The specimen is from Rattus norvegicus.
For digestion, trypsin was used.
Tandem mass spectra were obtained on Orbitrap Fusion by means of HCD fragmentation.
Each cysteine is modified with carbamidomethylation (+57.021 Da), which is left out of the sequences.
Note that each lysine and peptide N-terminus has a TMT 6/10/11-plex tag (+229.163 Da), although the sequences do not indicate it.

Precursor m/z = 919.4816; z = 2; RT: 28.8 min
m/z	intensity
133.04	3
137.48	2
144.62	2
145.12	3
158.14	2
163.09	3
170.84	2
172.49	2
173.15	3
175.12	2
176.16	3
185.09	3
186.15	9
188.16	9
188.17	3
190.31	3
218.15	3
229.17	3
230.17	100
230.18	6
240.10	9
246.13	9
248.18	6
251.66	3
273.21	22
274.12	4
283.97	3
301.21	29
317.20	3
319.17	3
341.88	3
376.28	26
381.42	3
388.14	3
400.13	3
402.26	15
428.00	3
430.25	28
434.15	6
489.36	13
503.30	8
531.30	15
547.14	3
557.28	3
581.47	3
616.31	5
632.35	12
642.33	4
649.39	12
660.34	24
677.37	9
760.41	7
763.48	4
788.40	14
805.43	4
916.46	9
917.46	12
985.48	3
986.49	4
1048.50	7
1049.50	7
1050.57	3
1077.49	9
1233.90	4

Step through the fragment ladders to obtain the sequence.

Since the precursor at m/z 919.4816 has charge 2+, its neutral mass is 1836.949 Da.

y ladder as read from the C-terminus, with water plus a proton (19.018) as the base:
y1 376.28: +357.26 = K(+229.16)
y2 489.36: +113.08 = L/I
y3 649.39: +160.03 = C(+57.02)
y(n) 1050.57: +401.18 = a gap, not read here
From the last y ion to the whole peptide (MH+): 787.39 = a gap, not read here

From the N-terminus, the b series, with one proton (1.007) as its origin:
b1 301.21: +300.20 = A with the terminal +229.16
b2 430.25: +129.04 = E
b3 531.30: +101.05 = T
b4 660.34: +129.04 = E
b5 788.40: +128.06 = Q
b6 916.46: +128.06 = Q

b 916.46 plus y 649.39 differs from the neutral mass plus two protons by 273.11 = a gap that may be C(+57.02) + L/I, or S + W (this step gives no order)

The steps fix AETEQQ[gap 273.11]CLK, where a mass stands for residues that they leave open. Each L may be isoleucine.

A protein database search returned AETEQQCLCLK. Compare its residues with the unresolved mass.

C(+57.02)L weighs 273.115, for the gap of 273.11.
Its calculated mass is 1836.948 Da, and the precursor gives 1836.949.

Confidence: 99%
Fragment annotation:
m/z 376.28: y1
m/z 489.36: y2
m/z 649.39: y3
m/z 1050.57: y6
m/z 301.21: b1
m/z 430.25: b2
m/z 531.30: b3
m/z 660.34: b4
m/z 788.40: b5
m/z 916.46: b6
m/z 642.33: b4-H2O
m/z 273.21: a1
m/z 402.26: a2
m/z 503.30: a3
m/z 632.35: a4
m/z 760.41: a5
m/z 246.13: int(CL-CO)
m/z 274.12: int(CL)
m/z 434.15: int(CLC)
m/z 133.04: Imm-C(cam)
m/z 230.17: intact tag